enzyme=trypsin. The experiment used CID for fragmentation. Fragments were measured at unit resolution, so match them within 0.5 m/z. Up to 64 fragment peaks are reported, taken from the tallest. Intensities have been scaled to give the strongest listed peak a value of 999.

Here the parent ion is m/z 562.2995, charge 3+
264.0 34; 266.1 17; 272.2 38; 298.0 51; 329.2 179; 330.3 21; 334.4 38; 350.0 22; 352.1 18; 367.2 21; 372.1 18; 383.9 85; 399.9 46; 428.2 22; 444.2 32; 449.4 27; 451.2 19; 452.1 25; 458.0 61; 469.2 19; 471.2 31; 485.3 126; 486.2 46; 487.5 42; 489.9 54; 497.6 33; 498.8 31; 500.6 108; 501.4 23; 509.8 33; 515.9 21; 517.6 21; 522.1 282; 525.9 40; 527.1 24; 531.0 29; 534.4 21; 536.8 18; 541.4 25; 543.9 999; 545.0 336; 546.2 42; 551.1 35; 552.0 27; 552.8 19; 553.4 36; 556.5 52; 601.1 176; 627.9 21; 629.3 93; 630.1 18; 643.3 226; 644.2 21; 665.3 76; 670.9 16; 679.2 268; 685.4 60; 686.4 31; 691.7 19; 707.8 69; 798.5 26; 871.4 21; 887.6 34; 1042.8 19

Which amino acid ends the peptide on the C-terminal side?
Arginine (R).

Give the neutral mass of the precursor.
(m/z − 1.00728) × 3 = 1683.877 Da.

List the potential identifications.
{"RGGSWVPFIEAGVGPR": "99%"}

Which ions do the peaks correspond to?
y(2) = 272.2; y(3) = 329.2; y(8)^2 = 399.9; y(4) = 428.2; y(5) = 485.3; y(5) iso1 = 486.2; b(9)^2 = 500.6; y(10)^2 = 522.1; b(11)^2 = 601.1; b(12)^2 = 629.3; b(6) = 643.3; b(6) iso1 = 644.2; b(13)^2 = 679.2; y(7) = 685.4; y(7) iso1 = 686.4; y(8) = 798.5; b(8) = 887.6

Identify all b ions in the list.
b6, b8, b9, b11, b12 and b13.

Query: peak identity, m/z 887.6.
m/z 887.6 corresponds to b(8), i.e. the first 8 residues (RGGSWVPF), charge 1+.